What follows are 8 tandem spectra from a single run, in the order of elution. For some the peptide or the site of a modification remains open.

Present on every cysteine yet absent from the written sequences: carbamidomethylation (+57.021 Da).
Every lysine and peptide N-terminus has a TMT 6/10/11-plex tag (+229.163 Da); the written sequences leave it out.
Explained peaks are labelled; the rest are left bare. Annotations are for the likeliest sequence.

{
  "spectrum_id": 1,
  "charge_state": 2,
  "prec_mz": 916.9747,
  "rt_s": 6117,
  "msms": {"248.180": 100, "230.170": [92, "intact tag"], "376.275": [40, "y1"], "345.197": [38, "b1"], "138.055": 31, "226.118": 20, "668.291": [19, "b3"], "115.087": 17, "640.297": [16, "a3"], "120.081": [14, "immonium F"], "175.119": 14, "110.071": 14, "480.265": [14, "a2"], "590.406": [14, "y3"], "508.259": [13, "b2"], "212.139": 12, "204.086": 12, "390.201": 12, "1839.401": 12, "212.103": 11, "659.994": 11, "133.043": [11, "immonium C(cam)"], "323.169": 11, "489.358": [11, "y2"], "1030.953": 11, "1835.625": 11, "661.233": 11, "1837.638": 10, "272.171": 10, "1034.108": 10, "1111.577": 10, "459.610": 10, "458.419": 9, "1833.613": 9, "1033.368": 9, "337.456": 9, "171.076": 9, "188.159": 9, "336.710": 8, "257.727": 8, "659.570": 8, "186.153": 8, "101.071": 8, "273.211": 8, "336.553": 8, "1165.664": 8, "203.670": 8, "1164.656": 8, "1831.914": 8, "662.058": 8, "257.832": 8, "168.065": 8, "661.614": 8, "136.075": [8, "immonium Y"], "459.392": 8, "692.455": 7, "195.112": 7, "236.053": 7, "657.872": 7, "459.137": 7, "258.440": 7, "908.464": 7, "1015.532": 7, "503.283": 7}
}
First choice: DYCPNNFTTLK isolated at M+2 65%; DYCPN(deam)NFTTLK isolated at M+1 20%; DYCPNN(deam)FTTLK isolated at M+1 15%
The extra dalton could be deamidation or an isotope peak.
Source protein: SH3 domain-binding protein 4 (Sh3bp4, Q921I6)

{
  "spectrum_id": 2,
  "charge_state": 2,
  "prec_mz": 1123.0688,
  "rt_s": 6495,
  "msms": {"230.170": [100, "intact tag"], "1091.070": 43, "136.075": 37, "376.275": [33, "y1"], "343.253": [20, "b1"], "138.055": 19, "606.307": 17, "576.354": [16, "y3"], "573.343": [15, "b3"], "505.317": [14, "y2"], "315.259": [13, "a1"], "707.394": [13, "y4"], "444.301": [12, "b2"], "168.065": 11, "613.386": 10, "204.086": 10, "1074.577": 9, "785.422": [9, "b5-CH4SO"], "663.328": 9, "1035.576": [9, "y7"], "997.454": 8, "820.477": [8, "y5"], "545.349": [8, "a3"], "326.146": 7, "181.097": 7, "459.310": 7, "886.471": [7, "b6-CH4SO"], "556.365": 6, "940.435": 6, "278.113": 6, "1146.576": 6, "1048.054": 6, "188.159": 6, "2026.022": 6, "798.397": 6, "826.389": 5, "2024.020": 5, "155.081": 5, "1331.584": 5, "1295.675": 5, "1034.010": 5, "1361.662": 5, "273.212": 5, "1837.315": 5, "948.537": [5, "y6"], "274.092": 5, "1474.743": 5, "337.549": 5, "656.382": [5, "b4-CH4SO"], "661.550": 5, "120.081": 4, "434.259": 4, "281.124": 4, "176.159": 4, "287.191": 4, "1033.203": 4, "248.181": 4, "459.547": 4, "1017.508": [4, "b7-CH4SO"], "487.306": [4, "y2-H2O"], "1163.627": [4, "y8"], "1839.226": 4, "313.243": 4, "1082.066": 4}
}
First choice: LTEM(ox)ETMQSQLMAEK isolated at M+1 50%; LTEMETM(ox)QSQLMAEK isolated at M+1 45%
These differ only in where the modification sits.
Source protein: Myosin-9 (Myh9, Q8VDD5)

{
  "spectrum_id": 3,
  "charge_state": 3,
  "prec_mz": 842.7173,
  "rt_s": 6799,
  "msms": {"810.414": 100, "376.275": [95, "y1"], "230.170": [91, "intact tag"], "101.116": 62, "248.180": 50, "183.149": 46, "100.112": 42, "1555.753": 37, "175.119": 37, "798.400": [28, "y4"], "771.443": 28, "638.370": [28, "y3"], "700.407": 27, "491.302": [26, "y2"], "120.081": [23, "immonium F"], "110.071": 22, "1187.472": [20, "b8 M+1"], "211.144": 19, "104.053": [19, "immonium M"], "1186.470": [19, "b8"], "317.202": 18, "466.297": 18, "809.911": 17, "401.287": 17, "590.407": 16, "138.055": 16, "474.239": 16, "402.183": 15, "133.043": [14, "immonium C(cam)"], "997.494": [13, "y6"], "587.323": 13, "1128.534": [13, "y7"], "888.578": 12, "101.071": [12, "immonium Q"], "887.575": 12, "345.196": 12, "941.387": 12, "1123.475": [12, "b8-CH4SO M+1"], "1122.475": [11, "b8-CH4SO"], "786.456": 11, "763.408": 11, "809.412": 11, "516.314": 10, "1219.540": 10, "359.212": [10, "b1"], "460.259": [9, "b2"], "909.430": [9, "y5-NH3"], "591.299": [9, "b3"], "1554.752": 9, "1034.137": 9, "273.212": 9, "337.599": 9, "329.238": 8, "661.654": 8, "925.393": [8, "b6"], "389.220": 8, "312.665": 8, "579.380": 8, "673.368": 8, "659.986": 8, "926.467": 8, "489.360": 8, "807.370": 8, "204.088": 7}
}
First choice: ETMCSSM(ox)NPIMAQCFDK isolated at M+2 90%; ETM(ox)CSSMNPIMAQCFDK isolated at M+2 5%
These differ only in where the modification sits.
Bond coverage: 11 of 16 | Source protein: Unconventional myosin-Ic (Myo1c, Q9WTI7)

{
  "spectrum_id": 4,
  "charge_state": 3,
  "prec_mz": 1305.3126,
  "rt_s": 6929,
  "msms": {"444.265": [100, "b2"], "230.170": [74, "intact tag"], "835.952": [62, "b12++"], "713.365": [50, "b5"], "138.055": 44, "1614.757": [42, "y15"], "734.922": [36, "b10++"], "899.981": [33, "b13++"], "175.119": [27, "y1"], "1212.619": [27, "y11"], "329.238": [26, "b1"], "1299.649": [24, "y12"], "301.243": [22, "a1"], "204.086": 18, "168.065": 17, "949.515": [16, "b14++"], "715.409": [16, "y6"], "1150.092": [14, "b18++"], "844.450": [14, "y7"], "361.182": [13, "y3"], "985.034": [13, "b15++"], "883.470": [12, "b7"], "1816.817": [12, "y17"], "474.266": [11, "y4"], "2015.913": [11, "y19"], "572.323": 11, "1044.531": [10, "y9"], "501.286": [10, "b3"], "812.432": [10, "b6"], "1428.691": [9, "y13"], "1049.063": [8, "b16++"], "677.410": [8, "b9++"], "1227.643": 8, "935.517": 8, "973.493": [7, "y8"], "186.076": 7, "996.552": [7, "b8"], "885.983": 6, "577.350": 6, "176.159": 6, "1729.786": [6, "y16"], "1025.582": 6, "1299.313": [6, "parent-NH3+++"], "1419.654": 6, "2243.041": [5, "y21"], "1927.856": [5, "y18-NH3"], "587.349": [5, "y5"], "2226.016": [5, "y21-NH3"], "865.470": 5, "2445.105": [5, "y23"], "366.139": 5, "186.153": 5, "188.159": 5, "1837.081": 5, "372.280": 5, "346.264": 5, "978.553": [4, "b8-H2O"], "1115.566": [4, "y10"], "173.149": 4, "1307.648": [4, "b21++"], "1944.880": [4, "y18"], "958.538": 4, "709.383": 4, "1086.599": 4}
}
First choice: VDGPDVALKDSDQVAQSDGEESPAAEEQLLGER isolated at M+1 99%
Bond coverage: 28 of 32 | Source protein: Protein transport protein Sec31A (Sec31a, Q3UPL0)

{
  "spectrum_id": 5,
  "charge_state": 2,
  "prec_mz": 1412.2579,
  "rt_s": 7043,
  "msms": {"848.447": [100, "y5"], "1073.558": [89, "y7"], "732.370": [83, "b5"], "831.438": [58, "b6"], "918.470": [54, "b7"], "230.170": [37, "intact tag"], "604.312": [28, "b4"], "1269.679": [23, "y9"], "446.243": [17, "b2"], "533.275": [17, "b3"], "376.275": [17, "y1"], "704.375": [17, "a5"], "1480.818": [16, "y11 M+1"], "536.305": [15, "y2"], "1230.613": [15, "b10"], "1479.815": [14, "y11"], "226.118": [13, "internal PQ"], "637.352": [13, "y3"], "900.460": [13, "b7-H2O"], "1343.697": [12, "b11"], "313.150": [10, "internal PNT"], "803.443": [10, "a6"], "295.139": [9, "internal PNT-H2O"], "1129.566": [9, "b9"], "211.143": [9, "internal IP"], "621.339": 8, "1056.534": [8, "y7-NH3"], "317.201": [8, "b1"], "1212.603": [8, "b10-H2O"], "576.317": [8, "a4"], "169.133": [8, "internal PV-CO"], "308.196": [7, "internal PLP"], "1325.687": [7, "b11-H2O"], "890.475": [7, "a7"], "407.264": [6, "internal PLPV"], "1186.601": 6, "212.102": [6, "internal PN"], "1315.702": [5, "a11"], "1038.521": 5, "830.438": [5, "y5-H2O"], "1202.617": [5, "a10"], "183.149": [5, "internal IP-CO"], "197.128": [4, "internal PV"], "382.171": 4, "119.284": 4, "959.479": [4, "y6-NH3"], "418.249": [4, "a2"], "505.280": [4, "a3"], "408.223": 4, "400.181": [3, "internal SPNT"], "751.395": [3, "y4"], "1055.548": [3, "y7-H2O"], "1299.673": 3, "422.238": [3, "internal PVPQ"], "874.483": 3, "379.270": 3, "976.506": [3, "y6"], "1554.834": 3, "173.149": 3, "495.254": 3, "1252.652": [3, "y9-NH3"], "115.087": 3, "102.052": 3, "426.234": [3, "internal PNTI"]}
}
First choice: SESAQVSPNTIPLPVPQPNTCK isolated at M+1 99%
Bond coverage: 18 of 21 | Source protein: Fibulin-2 (Fbln2, P37889)

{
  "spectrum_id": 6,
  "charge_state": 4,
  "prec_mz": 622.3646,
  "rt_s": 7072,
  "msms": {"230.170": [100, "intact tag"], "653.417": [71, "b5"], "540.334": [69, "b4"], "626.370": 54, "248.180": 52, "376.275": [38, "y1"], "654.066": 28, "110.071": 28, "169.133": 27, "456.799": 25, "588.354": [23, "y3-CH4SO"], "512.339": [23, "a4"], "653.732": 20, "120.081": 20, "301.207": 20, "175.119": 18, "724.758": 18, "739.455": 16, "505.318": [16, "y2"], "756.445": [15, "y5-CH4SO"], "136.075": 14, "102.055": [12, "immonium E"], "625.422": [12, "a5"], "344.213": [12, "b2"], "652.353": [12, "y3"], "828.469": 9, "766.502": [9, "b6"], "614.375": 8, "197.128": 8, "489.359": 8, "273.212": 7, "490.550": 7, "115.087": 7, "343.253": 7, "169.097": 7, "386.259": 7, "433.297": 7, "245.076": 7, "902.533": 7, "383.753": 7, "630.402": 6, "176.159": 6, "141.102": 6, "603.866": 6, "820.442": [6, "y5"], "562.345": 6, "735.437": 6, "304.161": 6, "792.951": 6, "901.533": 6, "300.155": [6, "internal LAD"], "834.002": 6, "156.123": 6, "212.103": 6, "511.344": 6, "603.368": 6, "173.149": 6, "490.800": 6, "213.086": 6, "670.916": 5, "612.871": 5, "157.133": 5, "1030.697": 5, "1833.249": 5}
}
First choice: GGPVILADEIKNPAM(ox)EK isolated at M+1 98%
Bond coverage: 8 of 16 | Source protein: Arfaptin-1 (Arfip1, G5E8V9)

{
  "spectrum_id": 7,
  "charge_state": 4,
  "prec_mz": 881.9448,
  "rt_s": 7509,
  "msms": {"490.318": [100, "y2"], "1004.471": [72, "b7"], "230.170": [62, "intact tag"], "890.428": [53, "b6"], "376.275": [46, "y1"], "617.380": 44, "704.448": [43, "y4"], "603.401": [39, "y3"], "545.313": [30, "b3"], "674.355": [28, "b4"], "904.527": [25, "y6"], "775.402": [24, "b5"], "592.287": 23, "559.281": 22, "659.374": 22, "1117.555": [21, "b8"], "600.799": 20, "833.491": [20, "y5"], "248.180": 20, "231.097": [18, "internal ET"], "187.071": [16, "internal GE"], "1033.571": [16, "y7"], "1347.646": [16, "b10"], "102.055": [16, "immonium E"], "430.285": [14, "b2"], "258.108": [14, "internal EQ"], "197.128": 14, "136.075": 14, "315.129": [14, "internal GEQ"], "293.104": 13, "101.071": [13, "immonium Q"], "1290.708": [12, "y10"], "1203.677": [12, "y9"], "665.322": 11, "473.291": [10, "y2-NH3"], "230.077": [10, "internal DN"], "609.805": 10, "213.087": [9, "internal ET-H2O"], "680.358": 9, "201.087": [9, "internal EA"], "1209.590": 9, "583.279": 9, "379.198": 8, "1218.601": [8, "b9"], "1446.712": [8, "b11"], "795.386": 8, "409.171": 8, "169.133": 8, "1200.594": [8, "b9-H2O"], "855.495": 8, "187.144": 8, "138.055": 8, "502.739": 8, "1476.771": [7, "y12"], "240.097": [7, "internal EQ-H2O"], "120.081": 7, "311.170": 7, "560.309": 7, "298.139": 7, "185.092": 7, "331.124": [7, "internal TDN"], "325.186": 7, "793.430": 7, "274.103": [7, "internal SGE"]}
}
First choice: TVDETDNLTEVSSGEQLDASGLEAETLNK isolated at M+1 99%
Bond coverage: 20 of 28 | Source protein: WD repeat-containing protein 44 (Wdr44, Q6NVE8)

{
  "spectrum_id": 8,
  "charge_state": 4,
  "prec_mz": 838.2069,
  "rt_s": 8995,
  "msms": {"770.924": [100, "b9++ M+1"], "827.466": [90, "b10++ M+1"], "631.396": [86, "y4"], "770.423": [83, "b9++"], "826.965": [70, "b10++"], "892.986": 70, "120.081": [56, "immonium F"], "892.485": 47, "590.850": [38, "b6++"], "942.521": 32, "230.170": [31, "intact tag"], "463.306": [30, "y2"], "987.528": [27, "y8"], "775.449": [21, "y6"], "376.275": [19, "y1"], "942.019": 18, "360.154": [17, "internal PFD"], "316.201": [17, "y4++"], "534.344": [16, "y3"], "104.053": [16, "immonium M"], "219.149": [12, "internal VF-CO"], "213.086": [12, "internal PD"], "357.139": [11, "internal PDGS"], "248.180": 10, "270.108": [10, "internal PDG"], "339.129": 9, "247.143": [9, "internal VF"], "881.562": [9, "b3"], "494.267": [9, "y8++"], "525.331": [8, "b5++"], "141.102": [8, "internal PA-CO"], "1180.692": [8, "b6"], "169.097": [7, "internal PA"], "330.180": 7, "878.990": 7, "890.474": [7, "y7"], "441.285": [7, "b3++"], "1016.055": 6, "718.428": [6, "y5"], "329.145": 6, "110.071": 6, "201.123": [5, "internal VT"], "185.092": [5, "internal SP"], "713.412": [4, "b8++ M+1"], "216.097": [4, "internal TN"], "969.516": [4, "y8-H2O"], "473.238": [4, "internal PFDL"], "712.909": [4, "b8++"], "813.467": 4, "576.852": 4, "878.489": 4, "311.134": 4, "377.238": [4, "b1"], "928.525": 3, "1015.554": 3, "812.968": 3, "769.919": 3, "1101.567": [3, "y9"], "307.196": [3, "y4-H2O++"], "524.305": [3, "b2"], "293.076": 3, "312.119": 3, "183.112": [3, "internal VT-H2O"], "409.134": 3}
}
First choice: FFKPAMPFDLM(ox)VFVTNPDGSPASK isolated at M+3 85%
Bond coverage: 17 of 23 | Source protein: Complement C3 (C3, P01027)

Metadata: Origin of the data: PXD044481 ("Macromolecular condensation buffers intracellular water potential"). Organism of origin: Mus musculus. Digested with trypsin. Note that the data were acquired on Q Exactive with HCD fragmentation.